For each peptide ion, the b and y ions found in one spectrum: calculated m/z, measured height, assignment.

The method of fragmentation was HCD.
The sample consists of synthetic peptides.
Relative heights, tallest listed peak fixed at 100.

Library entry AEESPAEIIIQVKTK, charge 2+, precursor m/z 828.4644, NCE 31
147.113	9	y1
201.087	73	b2
248.160	17	y2
330.130	27	b3
376.255	24	y3
417.162	23	b4
475.324	15	y4
514.214	6	b5
536.342	3	y9 2+
571.861	3	y10 2+
585.251	6	b6
603.382	27	y5
620.387	90	y11 2+
663.903	35	y12 2+
714.294	10	b7
716.466	39	y6
728.424	14	y13 2+
792.946	4	y14 2+
827.378	11	b8
829.551	50	y7
940.462	8	b9
942.635	33	y8
1071.677	25	y9
1142.714	19	y10
1239.767	100	y11
1280.673	3	b12
1326.799	20	y12
1455.842	9	y13

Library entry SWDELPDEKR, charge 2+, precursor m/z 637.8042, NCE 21
175.119	4	y1
274.119	29	b2
303.214	13	y2
389.146	17	b3
432.257	6	y3
443.735	5	y7 2+
501.249	21	y8 2+
518.188	25	b4
547.283	1	y4
594.288	6	y9 2+
631.272	27	b5
644.336	100	y5
757.420	22	y6
886.463	18	y7
972.395	7	b8
1001.490	42	y8

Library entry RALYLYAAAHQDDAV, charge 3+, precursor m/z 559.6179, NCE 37
118.086	83	y1
189.123	17	y2
341.230	16	b3
390.724	5	b6 2+
426.242	14	b7 2+
461.761	6	b8 2+
504.293	64	b4
565.809	17	b10 2+
617.377	100	b5
629.838	20	b11 2+
684.295	7	y6
687.352	27	b12 2+
744.865	76	b13 2+
780.440	38	b6
826.369	7	y8
851.477	30	b7
897.406	6	y9
922.515	28	b8
993.552	92	b9
1130.611	19	b10

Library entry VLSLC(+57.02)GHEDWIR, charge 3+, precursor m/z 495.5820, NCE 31
175.119	12	y1
213.160	17	b2
288.203	3	y2
300.192	1	b3
428.209	14	y6 2+
456.720	9	y7 2+
474.282	17	y3
536.735	60	y8 2+
589.309	10	y4
593.277	21	y9 2+
636.793	100	y10 2+
693.335	28	y11 2+
718.352	17	y5
855.411	12	y6
912.432	32	y7
1072.463	24	y8
1185.547	2	y9

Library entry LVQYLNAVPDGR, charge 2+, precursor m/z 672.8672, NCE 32
175.119	8	y1
213.160	24	b2
232.140	74	y2
341.218	50	b3
347.167	7	y3
444.220	100	y4
504.282	13	b4
543.289	27	y5
566.791	1	y10 2+
614.326	27	y6
617.366	2	b5
728.369	78	y7
731.409	1	b6
802.446	5	b7
841.453	59	y8
1004.516	63	y9
1132.575	22	y10
1231.643	2	y11

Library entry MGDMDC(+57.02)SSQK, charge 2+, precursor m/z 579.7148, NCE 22
147.113	9	y1
189.069	24	b2
275.171	5	y2
304.096	41	b3
362.203	7	y3
435.137	10	b4
449.235	10	y4
485.684	11	y8 2+
514.195	14	y9 2+
550.164	15	b5
609.266	29	y5
710.194	4	b6
724.293	58	y6
855.333	29	y7
884.258	2	b8
970.360	44	y8
1012.317	9	b9
1027.382	100	y9

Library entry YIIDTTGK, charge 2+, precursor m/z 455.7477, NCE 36
147.113	21	y1
204.134	85	y2
277.155	18	b2
305.182	73	y3
406.230	72	y4
521.257	67	y5
634.341	100	y6
747.425	15	y7